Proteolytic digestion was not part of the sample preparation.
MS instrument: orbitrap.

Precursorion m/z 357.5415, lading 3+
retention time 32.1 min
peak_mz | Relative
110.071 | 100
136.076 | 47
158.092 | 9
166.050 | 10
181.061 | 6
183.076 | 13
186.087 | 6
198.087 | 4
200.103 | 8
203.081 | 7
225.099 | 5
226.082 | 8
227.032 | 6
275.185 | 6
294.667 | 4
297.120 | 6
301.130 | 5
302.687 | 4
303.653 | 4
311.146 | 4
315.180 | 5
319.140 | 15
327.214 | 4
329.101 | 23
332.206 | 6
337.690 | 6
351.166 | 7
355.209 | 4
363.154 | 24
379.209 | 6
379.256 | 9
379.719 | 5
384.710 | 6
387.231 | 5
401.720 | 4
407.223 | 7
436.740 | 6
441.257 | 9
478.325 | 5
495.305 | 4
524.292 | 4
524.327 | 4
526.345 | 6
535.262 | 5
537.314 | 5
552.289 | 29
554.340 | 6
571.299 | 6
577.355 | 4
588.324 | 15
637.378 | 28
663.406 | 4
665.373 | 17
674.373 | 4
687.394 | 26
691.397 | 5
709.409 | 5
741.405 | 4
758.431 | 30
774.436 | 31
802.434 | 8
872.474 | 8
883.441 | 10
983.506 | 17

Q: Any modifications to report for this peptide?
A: No reportable modification.

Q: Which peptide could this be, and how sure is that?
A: VVNAYHLRV
Probability correct: 0.99
Could also be: none

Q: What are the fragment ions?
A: 110.071 is imm(H); 136.076 is imm(Y); 758.431 is y6; 687.394 is y5; 872.474 is y7; 436.740 is y7^2+; 379.719 is y6^2+; 524.327 is y4; 741.405 is y6-NH3